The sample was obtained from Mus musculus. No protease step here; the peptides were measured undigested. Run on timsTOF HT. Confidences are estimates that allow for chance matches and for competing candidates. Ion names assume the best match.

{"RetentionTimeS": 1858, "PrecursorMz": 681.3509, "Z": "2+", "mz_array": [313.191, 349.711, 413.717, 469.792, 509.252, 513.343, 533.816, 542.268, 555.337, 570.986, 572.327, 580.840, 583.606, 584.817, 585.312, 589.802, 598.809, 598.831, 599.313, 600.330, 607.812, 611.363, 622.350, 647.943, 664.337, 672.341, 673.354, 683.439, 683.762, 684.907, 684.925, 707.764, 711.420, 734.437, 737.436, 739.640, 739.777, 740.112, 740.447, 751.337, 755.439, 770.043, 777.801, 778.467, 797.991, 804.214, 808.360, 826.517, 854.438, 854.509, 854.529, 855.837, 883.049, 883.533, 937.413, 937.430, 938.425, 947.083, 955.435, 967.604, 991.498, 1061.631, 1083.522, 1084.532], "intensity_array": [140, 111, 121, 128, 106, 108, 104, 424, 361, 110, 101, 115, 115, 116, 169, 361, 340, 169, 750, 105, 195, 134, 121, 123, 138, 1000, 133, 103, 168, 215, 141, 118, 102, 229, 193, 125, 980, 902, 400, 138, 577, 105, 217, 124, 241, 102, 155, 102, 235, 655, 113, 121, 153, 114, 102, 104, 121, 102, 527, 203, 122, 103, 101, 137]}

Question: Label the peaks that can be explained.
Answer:
ion	m/z
precursor-H2O 2+	672.34
b8	955.44
b9 2+	542.27
b10-H2O 2+	589.80
b10 2+	598.81
y7	854.44
y10-H2O 2+	607.81
b7	808.36
b6	751.34
b9 M+1	1084.53
y5	611.36
y8	991.50
b8-H2O M+1	938.43
b8-H2O	937.41
b9	1083.52

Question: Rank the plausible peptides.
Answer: EQLHNEGFKLF
Certainty: confident, 99%

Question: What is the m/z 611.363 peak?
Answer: At m/z 611.363: y5, corresponding to the last 5 residues (GFKLF), charge 1+.

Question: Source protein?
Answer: Carbamoyl-phosphate synthase [ammonia], mitochondrial (Cps1, Q8C196), residues 1379 to 1389.

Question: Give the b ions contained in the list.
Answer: b6, b7, b8, b9 and b10.

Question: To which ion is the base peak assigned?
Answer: Ion precursor-H2O 2+ is the peak at m/z 672.341: the whole peptide after loss of water.